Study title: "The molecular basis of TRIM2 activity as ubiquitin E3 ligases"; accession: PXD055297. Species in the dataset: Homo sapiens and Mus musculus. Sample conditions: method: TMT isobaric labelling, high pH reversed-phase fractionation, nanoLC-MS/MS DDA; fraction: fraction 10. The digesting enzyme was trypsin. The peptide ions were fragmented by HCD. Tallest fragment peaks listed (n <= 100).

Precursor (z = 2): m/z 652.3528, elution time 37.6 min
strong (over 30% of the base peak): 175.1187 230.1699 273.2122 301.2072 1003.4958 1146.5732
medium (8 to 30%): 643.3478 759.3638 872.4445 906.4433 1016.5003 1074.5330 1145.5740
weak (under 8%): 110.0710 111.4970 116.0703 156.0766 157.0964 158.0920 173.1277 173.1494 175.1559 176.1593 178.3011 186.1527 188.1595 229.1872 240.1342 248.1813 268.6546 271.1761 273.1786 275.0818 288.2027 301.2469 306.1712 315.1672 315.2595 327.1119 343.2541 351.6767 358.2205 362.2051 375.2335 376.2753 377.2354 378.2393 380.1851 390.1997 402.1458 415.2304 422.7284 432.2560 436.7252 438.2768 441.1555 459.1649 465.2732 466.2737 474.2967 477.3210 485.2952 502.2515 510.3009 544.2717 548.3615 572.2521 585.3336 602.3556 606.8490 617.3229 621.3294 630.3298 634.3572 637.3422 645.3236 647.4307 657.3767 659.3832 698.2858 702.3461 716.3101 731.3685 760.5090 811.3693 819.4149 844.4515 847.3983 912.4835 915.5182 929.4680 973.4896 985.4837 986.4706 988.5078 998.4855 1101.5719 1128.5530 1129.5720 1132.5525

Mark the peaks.
mz,ion
175.1187,y1+
288.2027,y2+
375.2335,y3+
432.2560,y4+
602.3556,y6+
659.3832,y7+
819.4149,y8+
906.4433,y9+
1003.4958,y10+
502.2515,y10++
301.2072,b1+
485.2952,b3+
645.3236,b4+
702.3461,b5+
759.3638,b6+
872.4445,b7+
929.4680,b8+
1016.5003,b9+
158.0920,y1-NH3+
271.1761,y2-NH3+
415.2304,y4-NH3+
585.3336,y6-NH3+
985.4837,y10-H2O+
986.4706,y10-NH3+
998.4855,b9-H2O+
273.2122,a1+
617.3229,a4+
731.3685,a6+
844.4515,a7+
988.5078,a9+
643.3478,p-H2O++
275.0818,int(C[Carbamidomethyl]GG)
315.1672,int(GIGS)
402.1458,int(PSC[Carbamidomethyl]G)
459.1649,int(PSC[Carbamidomethyl]GG)
572.2521,int(PSC[Carbamidomethyl]GGI)
230.1699,tag ion

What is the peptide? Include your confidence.
[TMT6plex]-APSC[Carbamidomethyl]GGIGSLR [almost certain, 99%]

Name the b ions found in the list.
b1, b3, b4, b5, b6, b7, b8 and b9.

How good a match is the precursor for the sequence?
With a calculated m/z of 652.3531, the error comes to -0.5 ppm.

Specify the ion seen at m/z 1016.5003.
The m/z 1016.5003 peak is b9+, meaning the first 9 residues (APSCGGIGS), charge 1+.

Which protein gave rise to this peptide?
Dehydrogenase/reductase SDR family member 13 (Dhrs13, Q5SS80, Mus musculus), residues 25 to 35.